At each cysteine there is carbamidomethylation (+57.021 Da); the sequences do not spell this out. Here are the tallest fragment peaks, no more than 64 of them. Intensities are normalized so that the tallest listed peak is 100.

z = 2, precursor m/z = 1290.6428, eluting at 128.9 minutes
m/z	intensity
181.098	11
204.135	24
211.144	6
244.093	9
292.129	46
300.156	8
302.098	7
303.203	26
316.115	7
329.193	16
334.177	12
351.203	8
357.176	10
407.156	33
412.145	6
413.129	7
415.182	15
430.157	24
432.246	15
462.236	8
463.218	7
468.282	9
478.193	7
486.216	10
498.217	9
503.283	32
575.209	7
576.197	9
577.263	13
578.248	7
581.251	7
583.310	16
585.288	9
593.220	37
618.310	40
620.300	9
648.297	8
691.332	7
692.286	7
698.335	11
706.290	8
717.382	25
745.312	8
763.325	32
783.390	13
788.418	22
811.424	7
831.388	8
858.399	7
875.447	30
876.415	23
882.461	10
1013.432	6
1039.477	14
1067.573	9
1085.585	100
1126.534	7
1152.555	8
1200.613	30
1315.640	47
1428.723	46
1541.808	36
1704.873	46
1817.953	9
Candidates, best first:
1) AVYQDADIYLLDDPLSAVDAEVGK (0.99)
Chemical formula: C115H178N26O41; Monoisotopic mass: 2579.2643 Da; Protein match: ATP-binding cassette sub-family C member 4 (Abcc4, E9Q236); Position in protein: 548-571; Precursor neutral mass: 2579.271 Da; Stretches of unproven order: A1-Y3, P14-L15, G23-K24
Ion assignments: {"204.135": "y2", "211.144": "int(PL)", "244.093": "int(QD)", "292.129": "int(YQ)", "300.156": "int(ADI)", "302.098": "int(DAD)", "303.203": "y3", "316.115": "int(DAE)", "334.177": "b3", "357.176": "int(AVDA)", "407.156": "int(YQD)", "415.182": "int(DADI)", "430.157": "int(QDAD)", "432.246": "y4", "462.236": "b4", "463.218": "int(ADIY)", "468.282": "int(PLSAV)", "478.193": "int(YQDA)", "503.283": "y5", "577.263": "b5", "583.310": "int(PLSAVD)", "618.310": "y6", "620.300": "a6", "648.297": "b6", "717.382": "y7", "745.312": "b7-H2O", "763.325": "b7", "788.418": "y8", "858.399": "b8-H2O", "875.447": "y9", "876.415": "b8", "1039.477": "b9", "1067.573": "y11-H2O", "1085.585": "y11", "1152.555": "b10", "1200.613": "y12", "1315.640": "y13", "1428.723": "y14", "1541.808": "y15", "1704.873": "y16", "1817.953": "y17"}

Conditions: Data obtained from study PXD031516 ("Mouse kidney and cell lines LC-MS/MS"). The sample was prepared from Mus musculus. Sample details: genotype: wild type. Digestion enzyme: trypsin. Fragmentation was carried out by HCD.